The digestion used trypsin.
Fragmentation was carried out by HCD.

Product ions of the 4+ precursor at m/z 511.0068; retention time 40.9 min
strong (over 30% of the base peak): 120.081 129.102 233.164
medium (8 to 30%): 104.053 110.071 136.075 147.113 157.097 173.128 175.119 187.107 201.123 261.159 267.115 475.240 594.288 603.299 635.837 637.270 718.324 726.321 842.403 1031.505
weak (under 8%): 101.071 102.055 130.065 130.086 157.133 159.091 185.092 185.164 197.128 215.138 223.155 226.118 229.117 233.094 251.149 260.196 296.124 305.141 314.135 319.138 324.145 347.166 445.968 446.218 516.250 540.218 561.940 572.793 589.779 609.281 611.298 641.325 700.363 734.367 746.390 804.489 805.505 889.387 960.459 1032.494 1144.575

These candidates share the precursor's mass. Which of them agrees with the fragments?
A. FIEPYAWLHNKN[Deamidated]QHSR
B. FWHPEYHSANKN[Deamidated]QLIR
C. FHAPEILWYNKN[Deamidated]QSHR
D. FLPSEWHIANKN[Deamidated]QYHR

Final answer: D, FLPSEWHIANKN[Deamidated]QYHR.

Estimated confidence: 95%
Labelled peaks:
* 120.081 = F immonium
* 233.164 = a2
* 136.075 = Y immonium
* 603.299 = y4
* 718.324 = y5
* 110.071 = H immonium
* 175.119 = y1
* 594.288 = y14^3
* 842.403 = y13^2
* 637.270 = int. PSEWH
* 261.159 = b2
* 1031.505 = y8
* 475.240 = y3
* 157.097 = int. PS-CO
* 641.325 = y10^2
* 102.055 = E immonium
* 185.092 = int. PS
* 445.968 = y14^4
* 516.250 = y8^2
* 561.940 = y13^3
* 314.135 = int. PSE
* 159.091 = W immonium
* 296.124 = int. PSE-H2O
* 734.367 = y11^2
* 572.793 = y9^2
* 540.218 = int. SEWH
* 324.145 = int. WH
* 960.459 = y7
* 589.779 = b10-NH3^2
* 223.155 = int. HI-CO
* 251.149 = int. HI
* 101.071 = Q immonium
* 1144.575 = y9
* 446.218 = y14^4 isotope